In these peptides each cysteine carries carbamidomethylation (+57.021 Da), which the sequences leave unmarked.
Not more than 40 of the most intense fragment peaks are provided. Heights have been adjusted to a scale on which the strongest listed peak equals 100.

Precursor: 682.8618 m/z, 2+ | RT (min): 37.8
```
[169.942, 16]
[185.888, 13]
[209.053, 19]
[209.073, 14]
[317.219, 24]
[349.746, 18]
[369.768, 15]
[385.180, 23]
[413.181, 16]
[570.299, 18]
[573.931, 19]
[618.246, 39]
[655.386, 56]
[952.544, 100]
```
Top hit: TSSHPEAQPIGLK
P(correct): 0.60
Observed mass: 1363.709 Da
Ions assigned: 317.219 (y3); 385.180 (a4); 413.181 (b4); 952.544 (y9)

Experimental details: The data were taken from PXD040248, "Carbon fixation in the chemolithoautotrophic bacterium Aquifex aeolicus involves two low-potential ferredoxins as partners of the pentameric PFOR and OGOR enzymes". The sample was taken from Aquifex aeolicus. Sample conditions: strain: VF5; material: cells; medium: SME mineral medium with H2/CO2 and thiosulfate; time: late exponential phase; extract: soluble fraction. The enzyme used for digestion was trypsin. The instrument was Q Exactive, and the fragmentation method was HCD.